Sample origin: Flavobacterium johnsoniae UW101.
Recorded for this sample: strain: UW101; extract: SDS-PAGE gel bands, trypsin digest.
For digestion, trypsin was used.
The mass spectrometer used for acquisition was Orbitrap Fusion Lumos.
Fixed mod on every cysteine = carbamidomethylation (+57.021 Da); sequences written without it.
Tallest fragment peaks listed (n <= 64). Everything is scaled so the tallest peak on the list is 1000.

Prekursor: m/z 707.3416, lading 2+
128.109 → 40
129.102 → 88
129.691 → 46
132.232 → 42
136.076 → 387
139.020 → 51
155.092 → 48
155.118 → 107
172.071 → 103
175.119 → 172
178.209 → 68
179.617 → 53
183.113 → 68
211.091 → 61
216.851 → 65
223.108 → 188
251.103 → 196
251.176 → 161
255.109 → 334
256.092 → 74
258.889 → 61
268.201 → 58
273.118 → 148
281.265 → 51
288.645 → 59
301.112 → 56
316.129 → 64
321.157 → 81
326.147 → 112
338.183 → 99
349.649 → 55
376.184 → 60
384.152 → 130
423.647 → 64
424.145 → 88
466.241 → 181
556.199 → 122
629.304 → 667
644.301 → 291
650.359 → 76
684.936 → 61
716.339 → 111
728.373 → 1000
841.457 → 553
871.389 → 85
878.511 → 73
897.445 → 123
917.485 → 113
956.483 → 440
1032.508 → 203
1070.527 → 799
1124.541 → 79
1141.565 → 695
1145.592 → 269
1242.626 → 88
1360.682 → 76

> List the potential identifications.
NGTANDIVYQYR - confident, 99%

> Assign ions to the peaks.
136.076 -> immonium Y | 172.071 -> b2 | 175.119 -> y1 | 255.109 -> b3-H2O | 256.092 -> b3-NH3 | 273.118 -> b3 | 301.112 -> AND internal | 321.157 -> y2-NH3 | 326.147 -> b4-H2O | 338.183 -> y2 | 466.241 -> y3 | 556.199 -> b6-NH3 | 629.304 -> y4 | 728.373 -> y5 | 841.457 -> y6 | 956.483 -> y7 | 1070.527 -> y8 | 1124.541 -> y9-NH3 | 1141.565 -> y9

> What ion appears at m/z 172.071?
m/z 172.071 is identified as b2, representing the first 2 residues (NG), charge 1+.

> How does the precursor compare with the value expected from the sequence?
m/z calculated: 707.3415. Resulting error: +0.1 ppm.

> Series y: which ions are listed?
y1, y2, y3, y4, y5, y6, y7, y8 and y9.

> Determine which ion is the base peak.
The annotation at m/z 728.373 is y5, which stands for the last 5 residues (VYQYR), charge 1+.